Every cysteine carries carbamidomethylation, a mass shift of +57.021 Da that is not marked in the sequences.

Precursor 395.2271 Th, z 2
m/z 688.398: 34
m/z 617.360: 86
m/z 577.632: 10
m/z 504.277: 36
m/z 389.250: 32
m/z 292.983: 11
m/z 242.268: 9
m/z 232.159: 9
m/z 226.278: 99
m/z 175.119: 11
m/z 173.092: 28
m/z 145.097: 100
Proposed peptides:
1. TALDTLR [near certain, 99%]
Mods: none
Formula: C33H60N10O12
Calculated mass: 788.4392 Da
Precursor mass error: +0.5 ppm
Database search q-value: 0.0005
From protein: tRNA ligase phosphodiesterase domain-containing protein (CHLRE_07g352800v5, A0A2K3DLH3)
Residues: 319-325
Taxon: Chlamydomonas reinhardtii
Residues whose order the peaks leave open: T5-L6
Peak assignments:
145.097: a2
173.092: b2
175.119: y1
389.250: y3
504.277: y4
617.360: y5
688.398: y6

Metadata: Species in the dataset: Synechocystis sp. PCC 6803 and Chlamydomonas reinhardtii. The sample: extract: co-immunoprecipitation eluate, in-gel trypsin digest. Digestion: trypsin. Dissociation method: HCD.